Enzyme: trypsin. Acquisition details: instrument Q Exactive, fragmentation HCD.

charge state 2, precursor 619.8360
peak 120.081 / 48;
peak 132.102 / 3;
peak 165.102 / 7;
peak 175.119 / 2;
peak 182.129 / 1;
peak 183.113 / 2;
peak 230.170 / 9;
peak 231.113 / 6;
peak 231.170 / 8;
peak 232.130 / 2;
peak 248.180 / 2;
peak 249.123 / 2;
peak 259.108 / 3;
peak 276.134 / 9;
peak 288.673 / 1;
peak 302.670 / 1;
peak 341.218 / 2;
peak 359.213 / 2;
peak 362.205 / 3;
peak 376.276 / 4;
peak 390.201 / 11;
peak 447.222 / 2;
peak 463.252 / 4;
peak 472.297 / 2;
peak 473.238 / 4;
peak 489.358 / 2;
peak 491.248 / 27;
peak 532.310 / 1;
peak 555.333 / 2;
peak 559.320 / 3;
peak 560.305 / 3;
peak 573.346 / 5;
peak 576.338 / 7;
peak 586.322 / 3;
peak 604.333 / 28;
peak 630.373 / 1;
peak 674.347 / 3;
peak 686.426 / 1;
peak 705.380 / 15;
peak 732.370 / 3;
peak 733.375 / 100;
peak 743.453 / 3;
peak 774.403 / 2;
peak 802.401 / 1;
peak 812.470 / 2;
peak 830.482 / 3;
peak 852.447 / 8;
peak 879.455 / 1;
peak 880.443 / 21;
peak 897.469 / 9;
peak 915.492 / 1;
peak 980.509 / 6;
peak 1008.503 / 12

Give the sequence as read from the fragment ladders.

The precursor at m/z 619.8360, charge 2+, has a neutral mass of 1237.657 Da.

b ions in order from the N-terminus, measured from a proton (1.007):
b1 390.201: +389.194 = C(+57.02) with the terminal +229.16
b2 491.248: +101.047 = T
b3 604.333: +113.085 = L/I
b4 733.375: +129.042 = E
b5 880.443: +147.068 = F
b6 1008.503: +128.060 = Q
From the last b ion up to MH+ less water: 212.15 = maybe L/I + V; order not shown

These singly charged ions give only part of the sequence: (+229.16)-C(+57.02)TLEFQ(212.15 Da). L = Leu or Ile.

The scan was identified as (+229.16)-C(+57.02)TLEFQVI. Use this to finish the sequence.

212.15 = VI (calculated 212.152)
Its calculated mass is 1237.658 Da, and the precursor gives 1237.657.

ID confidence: 99%
Annotated peaks: 733.38 b4, 120.08 Imm-F, 604.33 b3, 491.25 b2, 880.44 b5, 705.38 a4, 1008.50 b6, 390.20 b1, 276.13 int. FQ, 230.17 tag ion, 852.45 a5, 231.17 y2, 576.34 a3, 980.51 a6, 463.25 a2, 473.24 b2-H2O, 586.32 b3-H2O, 132.10 y1, 362.21 a1, 341.22 y3-H2O